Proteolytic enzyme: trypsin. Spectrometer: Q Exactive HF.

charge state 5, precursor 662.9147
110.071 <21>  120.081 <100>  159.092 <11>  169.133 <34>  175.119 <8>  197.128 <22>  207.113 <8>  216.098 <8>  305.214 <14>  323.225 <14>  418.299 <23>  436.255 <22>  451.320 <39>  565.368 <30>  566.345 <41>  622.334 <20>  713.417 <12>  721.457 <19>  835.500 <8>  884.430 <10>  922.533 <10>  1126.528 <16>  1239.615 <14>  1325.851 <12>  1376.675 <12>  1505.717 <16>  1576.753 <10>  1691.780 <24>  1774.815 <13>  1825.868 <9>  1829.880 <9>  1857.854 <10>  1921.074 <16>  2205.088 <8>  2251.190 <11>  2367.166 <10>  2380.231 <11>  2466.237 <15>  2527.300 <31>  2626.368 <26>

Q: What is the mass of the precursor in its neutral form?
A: By the relation M = (m/z − 1.00728) × 5, M is 3309.537 Da.

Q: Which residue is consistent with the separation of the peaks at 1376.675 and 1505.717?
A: The difference is 129.042, which corresponds to glutamate (E), residue mass 129.043.

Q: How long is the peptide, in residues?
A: It contains 23 residues.

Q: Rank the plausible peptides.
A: [TMTpro]-MWFDNQIHEADTTEDQSGTSFDK[TMTpro] 99%

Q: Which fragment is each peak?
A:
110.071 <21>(immonium H)  120.081 <100>(immonium F)  159.092 <11>(immonium W)  169.133 <34>(unassigned)  175.119 <8>(unassigned)  197.128 <22>(unassigned)  207.113 <8>(unassigned)  216.098 <8>(internal-QS)  305.214 <14>(cleaved tag)  323.225 <14>(unassigned)  418.299 <23>(unassigned)  436.255 <22>(b1)  451.320 <39>(y1)  565.368 <30>(unassigned)  566.345 <41>(y2)  622.334 <20>(b2)  713.417 <12>(y3)  721.457 <19>(unassigned)  835.500 <8>(unassigned)  884.430 <10>(b4)  922.533 <10>(unassigned)  1126.528 <16>(b6)  1239.615 <14>(b7)  1325.851 <12>(unassigned)  1376.675 <12>(b8)  1505.717 <16>(b9)  1576.753 <10>(b10)  1691.780 <24>(b11)  1774.815 <13>(b12-H2O)  1825.868 <9>(unassigned)  1829.880 <9>(unassigned)  1857.854 <10>(unassigned)  1921.074 <16>(unassigned)  2205.088 <8>(unassigned)  2251.190 <11>(unassigned)  2367.166 <10>(unassigned)  2380.231 <11>(unassigned)  2466.237 <15>(unassigned)  2527.300 <31>(unassigned)  2626.368 <26>(unassigned)